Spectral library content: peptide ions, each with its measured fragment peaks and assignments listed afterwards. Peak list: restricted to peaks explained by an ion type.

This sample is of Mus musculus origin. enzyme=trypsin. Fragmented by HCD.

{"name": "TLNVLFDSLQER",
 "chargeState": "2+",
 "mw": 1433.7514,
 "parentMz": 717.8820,
 "peak_list": {"101.071": [7, "imm(Q)"], "120.081": [19, "imm(F)"], "175.119": [17, "y1"], "186.124": [29, "int NV-CO"], "187.144": [60, "a2"], "197.128": [3, "b2-H2O"], "201.123": [3, "int SL"], "214.118": [18, "int NV"], "215.139": [35, "b2"], "228.134": [8, "int LN"], "304.161": [5, "y2"], "327.203": [10, "int LNV"], "329.182": [52, "b3"], "400.255": [15, "a4"], "410.240": [7, "b4-H2O"], "428.250": [23, "b4"], "432.220": [6, "y3"], "541.336": [5, "b5"], "545.304": [3, "y4"], "632.337": [32, "y5"], "747.363": [36, "y6"], "894.432": [98, "y7"], "1007.515": [100, "y8"], "1106.584": [28, "y9"], "1220.627": [43, "y10"]}}
Certainty: very strong